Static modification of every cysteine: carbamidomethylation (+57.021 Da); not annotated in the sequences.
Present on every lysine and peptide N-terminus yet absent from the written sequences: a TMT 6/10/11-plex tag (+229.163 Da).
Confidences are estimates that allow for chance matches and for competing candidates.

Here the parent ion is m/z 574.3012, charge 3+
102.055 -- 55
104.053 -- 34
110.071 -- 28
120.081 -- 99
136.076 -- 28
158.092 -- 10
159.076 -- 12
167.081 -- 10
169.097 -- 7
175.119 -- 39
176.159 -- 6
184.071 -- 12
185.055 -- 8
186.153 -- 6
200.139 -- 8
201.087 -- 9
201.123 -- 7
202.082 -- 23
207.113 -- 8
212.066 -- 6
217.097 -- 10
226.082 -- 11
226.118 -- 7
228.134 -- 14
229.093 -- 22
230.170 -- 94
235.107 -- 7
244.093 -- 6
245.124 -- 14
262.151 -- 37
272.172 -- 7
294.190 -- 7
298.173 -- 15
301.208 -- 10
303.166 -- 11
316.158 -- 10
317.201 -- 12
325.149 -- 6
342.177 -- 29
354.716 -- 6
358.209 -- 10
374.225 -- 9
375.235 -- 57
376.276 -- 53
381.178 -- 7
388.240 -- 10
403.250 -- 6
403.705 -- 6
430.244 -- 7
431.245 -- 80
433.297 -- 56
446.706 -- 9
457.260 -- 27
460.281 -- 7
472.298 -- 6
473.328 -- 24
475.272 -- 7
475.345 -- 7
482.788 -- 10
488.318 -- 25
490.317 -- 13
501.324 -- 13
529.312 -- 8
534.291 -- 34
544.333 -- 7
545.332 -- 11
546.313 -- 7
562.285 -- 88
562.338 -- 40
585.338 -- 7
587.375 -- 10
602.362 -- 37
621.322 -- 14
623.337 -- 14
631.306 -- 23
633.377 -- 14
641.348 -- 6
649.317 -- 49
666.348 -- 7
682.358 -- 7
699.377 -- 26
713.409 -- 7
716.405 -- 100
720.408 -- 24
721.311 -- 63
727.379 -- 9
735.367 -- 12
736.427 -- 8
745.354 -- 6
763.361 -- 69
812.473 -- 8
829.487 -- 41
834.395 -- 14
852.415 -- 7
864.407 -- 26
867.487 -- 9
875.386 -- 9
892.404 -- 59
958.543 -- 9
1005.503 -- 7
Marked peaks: 175.119: y1; 262.151: y2; 375.235: y3; 488.318: y4; 602.362: y5; 716.405: y6; 829.487: y7; 317.201: b1; 374.225: b2; 431.245: b3; 562.285: b4; 649.317: b5; 763.361: b6; 892.404: b7; 158.092: y1-NH3; 245.124: y2-NH3; 358.209: y3-NH3; 585.338: y5-NH3; 699.377: y6-NH3; 631.306: b5-H2O; 745.354: b6-H2O; 403.250: a3; 534.291: a4; 621.322: a5; 735.367: a6; 864.407: a7; 184.071: int. SN-H2O; 200.139: int. LN-CO; 201.123: int. IS; 202.082: int. SN; 226.082: int. NE-H2O; 228.134: int. LN; 229.093: int. NN; 244.093: int. NE; 342.177: int. LNN; 102.055: imm. E; 104.053: imm. M; 230.170: cleaved tag
Rank 1: SGGMSNELNNIISR
Posterior probability: 0.99
Runners-up: -
Calculated mass: 1719.8777 Da
Precursor error: +2.4 ppm
Matched intensity: 58%
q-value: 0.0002
Organism: Rattus norvegicus
Observed mass: 1719.882 Da

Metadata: The sample was sourced from Rattus norvegicus. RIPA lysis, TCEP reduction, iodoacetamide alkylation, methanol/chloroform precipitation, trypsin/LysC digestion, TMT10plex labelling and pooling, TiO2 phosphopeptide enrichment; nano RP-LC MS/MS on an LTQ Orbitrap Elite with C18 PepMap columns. Sample conditions: strain: INS-1E; material: cell lysate; medium: Krebs-Ringer bicarbonate HEPES buffer; extract: TiO2 phosphopeptide-enriched; multiplexed conditions: high glucose 16.7 mM and low glucose 2.5 mM at 5, 30 and 60 min. Proteins were subjected to digestion with trypsin. Source instrument: LTQ Orbitrap Elite.